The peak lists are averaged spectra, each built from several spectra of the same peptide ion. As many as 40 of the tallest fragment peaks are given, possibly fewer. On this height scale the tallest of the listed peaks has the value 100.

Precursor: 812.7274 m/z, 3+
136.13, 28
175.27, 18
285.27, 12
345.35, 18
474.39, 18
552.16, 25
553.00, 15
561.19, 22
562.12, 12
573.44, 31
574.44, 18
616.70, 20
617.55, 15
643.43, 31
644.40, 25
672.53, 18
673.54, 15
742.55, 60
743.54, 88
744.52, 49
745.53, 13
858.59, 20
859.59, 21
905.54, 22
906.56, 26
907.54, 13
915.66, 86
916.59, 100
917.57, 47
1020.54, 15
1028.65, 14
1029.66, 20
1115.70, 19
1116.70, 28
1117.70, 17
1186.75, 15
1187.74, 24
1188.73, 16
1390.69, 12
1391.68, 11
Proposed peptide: HFDTAAVYN[Deamidated]TEASLGDAVVEAVR
Est. probability: 99%
Next best: none
Modified residues: deamidation on N9
Formula: C106H162N28O38
Calculated mass: 2435.1605 Da
Intensity explained: 54%
Residues the ladder does not order: H1-F2, D3-A6, T10-E11, A21-V22
Interpreted peaks:
136.13, 28 "imm. Y"
175.27, 18 "y1"
285.27, 12 "b2"
345.35, 18 "y3"
474.39, 18 "y4"
552.16, 25 "n/a"
553.00, 15 "n/a"
561.19, 22 "n/a"
562.12, 12 "n/a"
573.44, 31 "y5"
574.44, 18 "n/a"
616.70, 20 "n/a"
617.55, 15 "n/a"
643.43, 31 "b6"
644.40, 25 "n/a"
672.53, 18 "y6"
673.54, 15 "n/a"
742.55, 60 "b7"
743.54, 88 "y7"
744.52, 49 "y7 isotope"
745.53, 13 "n/a"
858.59, 20 "y8"
859.59, 21 "n/a"
905.54, 22 "b8"
906.56, 26 "n/a"
907.54, 13 "n/a"
915.66, 86 "y9"
916.59, 100 "n/a"
917.57, 47 "n/a"
1020.54, 15 "b9"
1028.65, 14 "y10"
1029.66, 20 "n/a"
1115.70, 19 "y11"
1116.70, 28 "n/a"
1117.70, 17 "n/a"
1186.75, 15 "y12"
1187.74, 24 "n/a"
1188.73, 16 "n/a"
1390.69, 12 "b13-H2O"
1391.68, 11 "b13-H2O isotope"

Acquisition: The sample was obtained from Zea mays. Frag. method: HCD. Fragment tolerance: 0.5 m/z.